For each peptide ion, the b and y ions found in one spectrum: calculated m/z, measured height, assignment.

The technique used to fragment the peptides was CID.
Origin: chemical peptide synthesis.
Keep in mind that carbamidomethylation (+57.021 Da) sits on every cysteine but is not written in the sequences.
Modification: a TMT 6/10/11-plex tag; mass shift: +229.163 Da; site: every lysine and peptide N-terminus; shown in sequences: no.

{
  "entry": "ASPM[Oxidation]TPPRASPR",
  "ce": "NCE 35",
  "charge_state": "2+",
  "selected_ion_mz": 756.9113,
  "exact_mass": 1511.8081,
  "masses": [272.17,301.21,342.20,359.20,388.24,390.73,430.24,485.29,542.29,563.30,586.34,606.81,621.33,632.33,669.86,733.38,780.45,881.50,1083.58,1125.58,1154.62,1212.62,1241.65,1338.70],
  "heights": [162,216,54,162,595,135,351,54,81,459,216,378,81,324,729,946,1000,297,162,243,108,162,162,81],
  "annotation": ["y2","b1","y6^2","y3","b2","y7^2","y4","b3","b8^2","y10^2","y5","y11^2","b10^2","b4","b11^2","b5","y7","y8","b8","y10","b9","y11","b10","b11"]
}

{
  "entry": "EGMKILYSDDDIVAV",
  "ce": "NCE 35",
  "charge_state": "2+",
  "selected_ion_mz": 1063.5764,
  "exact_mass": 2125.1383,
  "masses": [416.23,647.39,690.90,748.42,790.44,805.93,833.39,863.44,884.47,904.53,919.98,969.52,996.45,1005.04,1017.62,1130.70,1293.76],
  "heights": [10,60,30,210,20,160,90,1000,10,40,670,750,30,590,70,30,30],
  "annotation": ["b2","b7^2","b8^2","b9^2","y12^2","b10^2","y8","b11^2","y14^2","b4","b12^2","b13^2","y9","b14^2","b5","b6","b7"]
}

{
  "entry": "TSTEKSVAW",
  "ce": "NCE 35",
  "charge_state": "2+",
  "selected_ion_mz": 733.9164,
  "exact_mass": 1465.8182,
  "masses": [331.22,418.25,503.30,519.30,525.30,546.82,568.81,596.35,631.87,648.34,819.49,948.54,1005.60,1049.58,1092.63,1136.61,1191.70,1262.74],
  "heights": [60,30,170,30,20,570,10,810,1000,140,130,40,20,60,20,120,20,10],
  "annotation": ["b1","b2","b5^2","b3","y7^2","b6^2","y8^2","b7^2","b8^2","b4","y5","y6","b5","y7","b6","y8","b7","b8"]
}

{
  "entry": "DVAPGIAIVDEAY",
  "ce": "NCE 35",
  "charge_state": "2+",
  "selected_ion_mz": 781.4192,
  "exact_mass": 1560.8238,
  "masses": [345.20,382.16,444.27,497.19,515.30,596.26,612.36,669.38,709.34,853.50,893.46,950.48,966.58,1047.54,1065.65,1118.57,1180.68,1217.64,1309.72],
  "heights": [128,43,213,64,915,255,43,213,213,319,106,85,511,1000,277,277,43,85,43],
  "annotation": ["b1","y3","b2","y4","b3","y5","b4","b5","y6","b7","y8","y9","b8","y10","b9","y11","b10","y12","b11"]
}

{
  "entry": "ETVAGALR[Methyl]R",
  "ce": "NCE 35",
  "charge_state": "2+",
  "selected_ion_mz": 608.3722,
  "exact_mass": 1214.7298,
  "masses": [175.12,293.69,329.21,345.24,359.21,429.27,458.32,460.26,521.32,529.36,559.33,586.38,630.37,657.42,687.39,756.48,758.42,857.53,871.51,1041.63],
  "heights": [110,20,20,150,230,180,40,80,450,390,220,1000,80,60,20,70,100,110,120,500],
  "annotation": ["y1","y5^2","y6^2","y2","b1","y8^2","y3","b2","b8^2","y4","b3","y5","b4","y6","b5","y7","b6","y8","b7","b8"]
}

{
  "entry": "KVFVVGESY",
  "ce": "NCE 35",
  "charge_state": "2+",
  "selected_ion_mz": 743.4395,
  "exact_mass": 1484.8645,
  "masses": [269.11,466.82,516.35,544.87,554.25,587.43,609.39,653.31,686.50,833.56,932.63,1031.70,1088.72,1217.77],
  "heights": [20,440,520,260,40,70,1000,610,50,100,180,100,40,40],
  "annotation": ["y2","b4^2","b5^2","b6^2","y5","b1","b7^2","y6","b2","b3","b4","b5","b6","b7"]
}